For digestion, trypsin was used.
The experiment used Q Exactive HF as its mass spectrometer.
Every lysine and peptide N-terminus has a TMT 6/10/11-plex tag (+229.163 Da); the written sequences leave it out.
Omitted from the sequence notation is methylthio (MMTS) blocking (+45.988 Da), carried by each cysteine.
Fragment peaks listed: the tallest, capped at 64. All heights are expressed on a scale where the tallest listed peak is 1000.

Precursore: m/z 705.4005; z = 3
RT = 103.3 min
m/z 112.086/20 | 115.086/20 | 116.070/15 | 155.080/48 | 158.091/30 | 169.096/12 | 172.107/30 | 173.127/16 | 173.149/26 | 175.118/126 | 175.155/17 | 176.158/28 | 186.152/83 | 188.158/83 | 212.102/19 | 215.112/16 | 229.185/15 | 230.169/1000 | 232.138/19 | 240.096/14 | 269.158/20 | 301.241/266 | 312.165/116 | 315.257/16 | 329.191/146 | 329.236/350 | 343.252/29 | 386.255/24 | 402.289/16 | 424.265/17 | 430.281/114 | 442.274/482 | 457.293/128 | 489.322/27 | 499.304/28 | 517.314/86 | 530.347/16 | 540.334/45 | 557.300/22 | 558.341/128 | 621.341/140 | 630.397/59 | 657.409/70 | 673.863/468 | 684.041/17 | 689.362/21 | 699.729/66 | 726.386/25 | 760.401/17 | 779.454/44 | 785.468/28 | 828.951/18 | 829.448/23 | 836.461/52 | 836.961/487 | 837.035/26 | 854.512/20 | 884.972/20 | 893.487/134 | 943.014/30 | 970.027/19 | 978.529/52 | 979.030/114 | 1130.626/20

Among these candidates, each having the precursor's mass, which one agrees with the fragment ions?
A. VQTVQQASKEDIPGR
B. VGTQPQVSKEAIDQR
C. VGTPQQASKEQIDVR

Option A. Tally of matched b and y ions: 15 for A, 4 for B and 4 for C.

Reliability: very strong, 99%
Fragment ions: immonium R-NH3 = 112.086, internal PG = 155.080, y1-NH3+ = 158.091, y1+ = 175.118, y2-NH3+ = 215.112, tag ion = 230.169, y2+ = 232.138, a1+ = 301.241, y3-NH3+ = 312.165, y3+ = 329.191, b1+ = 329.236, y4-H2O+ = 424.265, y4+ = 442.274, b2+ = 457.293, a3+ = 530.347, b3-H2O+ = 540.334, y5+ = 557.300, b3+ = 558.341, b4+ = 657.409, internal SKED = 689.362, parent-NH3+++ = 699.729, b10++ = 779.454, b5+ = 785.468, y13++ = 829.448, b11++ = 836.961, y14-NH3++ = 884.972, y14++ = 893.487, y8+ = 1130.626